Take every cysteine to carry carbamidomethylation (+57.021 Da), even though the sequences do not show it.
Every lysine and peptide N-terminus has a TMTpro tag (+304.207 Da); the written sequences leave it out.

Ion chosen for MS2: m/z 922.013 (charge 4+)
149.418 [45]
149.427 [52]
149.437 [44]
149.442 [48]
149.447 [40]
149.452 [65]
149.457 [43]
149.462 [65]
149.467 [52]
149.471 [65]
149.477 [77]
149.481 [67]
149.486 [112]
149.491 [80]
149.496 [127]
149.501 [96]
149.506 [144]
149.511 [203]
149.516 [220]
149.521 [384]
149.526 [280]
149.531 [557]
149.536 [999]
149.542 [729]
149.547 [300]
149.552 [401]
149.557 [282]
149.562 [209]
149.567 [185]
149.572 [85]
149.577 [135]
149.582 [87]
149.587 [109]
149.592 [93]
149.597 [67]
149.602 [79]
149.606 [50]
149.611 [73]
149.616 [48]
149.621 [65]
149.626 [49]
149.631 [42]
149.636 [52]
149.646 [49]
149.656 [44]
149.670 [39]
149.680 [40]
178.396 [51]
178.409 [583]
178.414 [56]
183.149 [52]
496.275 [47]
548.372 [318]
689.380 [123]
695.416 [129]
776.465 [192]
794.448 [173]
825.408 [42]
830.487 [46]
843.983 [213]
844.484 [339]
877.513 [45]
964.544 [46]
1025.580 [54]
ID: RPQQPNPPSAPLVPGLLDQSNPLSTPMPK, probability 0.90
Calculated mass: 3684.0318 Da
Cleavages seen: 8 of 28
Source protein: General transcription factor 3C polypeptide 2 (GTF3C2, Q8WUA4)
Location: 113-141
Organism: Homo sapiens
Matched peaks:
| m/z | ion |
|---|---|
| 548.372 | y2 |
| 689.380 | b10^2 |
| 776.465 | y4 |
| 794.448 | b12^2 |
| 843.983 | b13^2 |
| 844.484 | b13^2 13C |
| 877.513 | y5 |
| 964.544 | y6 |
| 1025.580 | b6 |

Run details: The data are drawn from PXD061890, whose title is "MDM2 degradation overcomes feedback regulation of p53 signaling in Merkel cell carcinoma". The sample is from Homo sapiens. Proteins were proteolysed with trypsin. How were the spectra acquired? On Orbitrap Fusion Lumos, using HCD.